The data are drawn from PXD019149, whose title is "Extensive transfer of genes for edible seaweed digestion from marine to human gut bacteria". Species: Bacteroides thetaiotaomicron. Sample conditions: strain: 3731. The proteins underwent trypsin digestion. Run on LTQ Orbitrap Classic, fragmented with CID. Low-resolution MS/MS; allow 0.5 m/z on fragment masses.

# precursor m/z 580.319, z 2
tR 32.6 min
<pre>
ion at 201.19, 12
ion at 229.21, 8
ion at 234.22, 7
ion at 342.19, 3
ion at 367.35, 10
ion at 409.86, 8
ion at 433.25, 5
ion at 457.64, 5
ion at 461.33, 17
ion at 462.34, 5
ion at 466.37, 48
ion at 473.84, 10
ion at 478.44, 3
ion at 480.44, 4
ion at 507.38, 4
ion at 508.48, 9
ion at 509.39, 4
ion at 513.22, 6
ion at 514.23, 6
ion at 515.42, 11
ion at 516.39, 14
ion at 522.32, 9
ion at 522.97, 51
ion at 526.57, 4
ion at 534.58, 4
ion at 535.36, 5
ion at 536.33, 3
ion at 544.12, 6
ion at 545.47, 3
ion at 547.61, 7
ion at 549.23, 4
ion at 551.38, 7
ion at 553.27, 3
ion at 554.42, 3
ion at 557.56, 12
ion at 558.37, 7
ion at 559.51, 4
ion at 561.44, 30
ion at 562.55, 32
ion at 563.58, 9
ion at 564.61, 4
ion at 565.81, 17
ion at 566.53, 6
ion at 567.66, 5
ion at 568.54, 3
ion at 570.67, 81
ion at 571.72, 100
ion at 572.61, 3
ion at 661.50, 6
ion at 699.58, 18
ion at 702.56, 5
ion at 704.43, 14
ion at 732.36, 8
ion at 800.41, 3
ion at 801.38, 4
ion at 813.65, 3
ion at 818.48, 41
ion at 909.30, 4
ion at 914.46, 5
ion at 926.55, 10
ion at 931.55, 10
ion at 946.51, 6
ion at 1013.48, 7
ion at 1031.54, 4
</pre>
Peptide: DLLNKDNISK (very high)
Bond coverage: 7 of 9
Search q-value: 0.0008
Measured neutral mass: 1158.623 Da
Marked peaks:
mz,ion
234.22,y2 +SK
461.33,y4 +NI
704.43,y6 +KD
818.48,y7 +N
409.86,y7++
931.55,y8 +L
466.37,y8++
522.97,y9++ +L
229.21,b2 +DL
342.19,b3 +L
926.55,b8
1013.48,b9 +S
800.41,y7-H2O
801.38,y7-NH3
914.46,y8-NH3
201.19,a2
571.72,p-H2O++
462.34,y4 isotope